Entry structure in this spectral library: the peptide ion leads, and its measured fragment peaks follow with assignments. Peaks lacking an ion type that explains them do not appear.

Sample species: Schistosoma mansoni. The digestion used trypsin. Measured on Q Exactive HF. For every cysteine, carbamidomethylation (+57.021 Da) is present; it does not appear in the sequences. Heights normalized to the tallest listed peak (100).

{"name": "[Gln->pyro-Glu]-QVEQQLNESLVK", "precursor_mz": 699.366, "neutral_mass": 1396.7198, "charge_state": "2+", "mz": [101.071, 102.055, 129.102, 130.086, 147.112, 183.112, 201.123, 211.108, 228.134, 240.097, 244.092, 246.181, 257.124, 258.108, 312.155, 313.113, 331.124, 340.149, 357.176, 359.264, 368.156, 386.166, 444.208, 446.297, 450.199, 468.208, 485.235, 557.331, 575.339, 578.258, 579.241, 596.267, 672.355, 689.380, 709.352, 802.466, 913.494, 930.523, 952.440, 1040.576, 1041.559, 1058.584], "intensity": [20, 34, 21, 23, 43, 43, 7, 31, 6, 63, 12, 27, 14, 21, 10, 12, 9, 28, 18, 14, 14, 8, 12, 39, 4, 22, 11, 4, 28, 7, 8, 34, 9, 100, 11, 96, 27, 44, 5, 7, 21, 8], "annotation": ["immonium Q", "immonium E", "y1-H2O", "y1-NH3", "y1", "a2", "int SL", "b2", "int LN", "int EQ-H2O", "int NE", "y2", "int QQ", "int EQ", "a3", "int NES-H2O", "int NES", "b3", "int VEQ", "y3", "int EQQ-H2O", "int EQQ", "int LNES", "y4", "b4-H2O", "b4", "int VEQQ", "y5-H2O", "y5", "b5-H2O", "b5-NH3", "b5", "y6-NH3", "y6", "b6", "y7", "y8-NH3", "y8", "b8", "y9-H2O", "y9-NH3", "y9"]}
Reliability: 0.99

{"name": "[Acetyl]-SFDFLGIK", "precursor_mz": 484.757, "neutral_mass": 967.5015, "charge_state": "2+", "mz": [84.081, 86.097, 120.081, 129.102, 147.112, 263.102, 317.217, 318.181, 430.299, 577.371, 692.399], "intensity": [6, 21, 100, 6, 18, 9, 9, 7, 6, 15, 19], "annotation": ["immonium K-NH3", "immonium L/I", "immonium F", "y1-H2O", "y1", "int FD", "y3", "int FLG", "y4", "y5", "y6"]}
Reliability: 0.99

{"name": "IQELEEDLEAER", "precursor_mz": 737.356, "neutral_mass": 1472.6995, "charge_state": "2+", "mz": [175.118, 214.155, 215.138, 225.123, 230.112, 240.097, 241.082, 242.149, 243.133, 258.108, 259.092, 304.160, 353.182, 354.166, 371.191, 375.197, 486.229, 487.205, 504.240, 617.323, 732.350, 843.385, 861.392, 972.426, 990.435, 1103.517, 1214.551, 1232.562, 1343.592], "intensity": [10, 1, 1, 11, 1, 1, 3, 25, 2, 6, 1, 2, 2, 5, 18, 9, 1, 1, 6, 34, 23, 3, 23, 8, 42, 65, 20, 100, 19], "annotation": ["y1", "a2", "int EL-CO", "b2-NH3", "int QE-CO", "int QE-H2O", "int EE-H2O", "b2", "int EL", "int QE", "int EE", "y2", "b3-H2O", "b3-NH3", "b3", "y3", "y4-H2O", "int LEED", "y4", "y5", "y6", "y7-H2O", "y7", "y8-H2O", "y8", "y9", "y10-H2O", "y10", "y11-NH3"]}
Reliability: 0.99

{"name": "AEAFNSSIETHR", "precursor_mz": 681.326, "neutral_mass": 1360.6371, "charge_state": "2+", "mz": [102.055, 110.071, 120.081, 158.092, 173.092, 175.119, 191.118, 201.087, 219.113, 262.119, 272.123, 312.177, 413.224, 542.268, 655.351, 742.384, 829.417, 925.445, 926.434, 943.457, 1073.502, 1090.530, 1144.539, 1161.565], "intensity": [5, 2, 19, 3, 21, 18, 16, 62, 5, 5, 34, 7, 17, 35, 22, 49, 60, 5, 20, 100, 4, 44, 10, 28], "annotation": ["immonium E", "immonium H", "immonium F", "y1-NH3", "a2", "y1", "int AF-CO", "b2", "int AF", "int FN", "b3", "y2", "y3", "y4", "y5", "y6", "y7", "y8-H2O", "y8-NH3", "y8", "y9-NH3", "y9", "y10-NH3", "y10"]}
Reliability: 0.99

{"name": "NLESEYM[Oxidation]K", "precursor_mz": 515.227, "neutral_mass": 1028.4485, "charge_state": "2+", "mz": [84.045, 84.081, 86.097, 102.055, 104.053, 129.102, 130.086, 136.075, 147.113, 200.139, 228.134, 230.149, 294.148, 357.178, 380.145, 393.214, 457.212, 609.285, 673.282, 784.322, 802.329], "intensity": [18, 31, 100, 20, 10, 33, 18, 19, 25, 78, 13, 5, 15, 7, 5, 13, 11, 24, 30, 7, 22], "annotation": ["immonium E-H2O", "immonium K-NH3", "immonium L/I", "immonium E", "immonium M", "y1-H2O", "y1-NH3", "immonium Y", "y1", "a2", "b2", "y2-CH4SO", "y2", "b3", "int SEY", "y3-CH4SO", "y3", "y5-CH4SO", "y5", "y6-H2O", "y6"]}
Reliability: 0.90

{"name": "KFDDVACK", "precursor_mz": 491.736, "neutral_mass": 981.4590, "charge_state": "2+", "mz": [72.081, 84.081, 101.108, 120.081, 129.102, 130.086, 133.042, 147.112, 258.159, 259.143, 289.132, 290.115, 307.143, 330.129, 378.128, 378.180, 391.197, 477.249, 483.223, 506.225, 592.275, 605.294, 707.301, 854.366], "intensity": [7, 100, 3, 6, 59, 9, 8, 12, 2, 1, 2, 3, 28, 4, 5, 14, 3, 10, 2, 3, 10, 4, 15, 22], "annotation": ["immonium V", "immonium K-NH3", "a1", "immonium F", "y1-H2O", "y1-NH3", "immonium C(cam)", "y1", "b2-H2O", "b2-NH3", "y2-H2O", "y2-NH3", "y2", "int DDV", "int FDD", "y3", "b3", "y4", "p-NH3++", "b4", "y5", "b5", "y6", "y7"]}
Reliability: 0.99